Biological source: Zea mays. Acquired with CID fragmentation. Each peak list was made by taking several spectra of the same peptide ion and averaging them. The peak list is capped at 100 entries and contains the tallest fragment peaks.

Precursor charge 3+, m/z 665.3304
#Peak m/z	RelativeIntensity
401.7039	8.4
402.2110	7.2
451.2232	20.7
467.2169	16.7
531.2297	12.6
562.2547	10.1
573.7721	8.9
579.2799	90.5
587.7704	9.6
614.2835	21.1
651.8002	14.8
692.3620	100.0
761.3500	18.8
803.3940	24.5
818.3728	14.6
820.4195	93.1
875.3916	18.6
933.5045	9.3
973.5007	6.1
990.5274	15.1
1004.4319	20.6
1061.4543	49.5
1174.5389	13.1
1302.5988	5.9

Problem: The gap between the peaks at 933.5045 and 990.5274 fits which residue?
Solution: Observed 57.0229, residue mass 57.0215, matched to glycine (G).

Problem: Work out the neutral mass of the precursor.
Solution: That works out to 1992.969 Da: (m/z − 1.00728) × 3.

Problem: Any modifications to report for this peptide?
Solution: Nope.

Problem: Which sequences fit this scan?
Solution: TDHLFFGGEGLQIQEFR (99%)

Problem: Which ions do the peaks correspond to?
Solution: 451.2232 -> y3; 579.2799 -> y4; 692.3620 -> y5; 820.4195 -> y6; 933.5045 -> y7; 990.5274 -> y8; 467.2169 -> b4; 614.2835 -> b5; 761.3500 -> b6; 818.3728 -> b7; 875.3916 -> b8; 1004.4319 -> b9; 1061.4543 -> b10; 531.2297 -> b10++; 1174.5389 -> b11; 587.7704 -> b11++; 1302.5988 -> b12; 651.8002 -> b12++; 562.2547 -> y4-NH3; 803.3940 -> y6-NH3; 401.7039 -> y6-H2O++; 973.5007 -> y8-NH3; 402.2110 -> y6-H2O++ 13C

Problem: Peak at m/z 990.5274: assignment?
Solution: The peak at m/z 990.5274 is assigned to y8, which represents the last 8 residues (GLQIQEFR), charge 1+.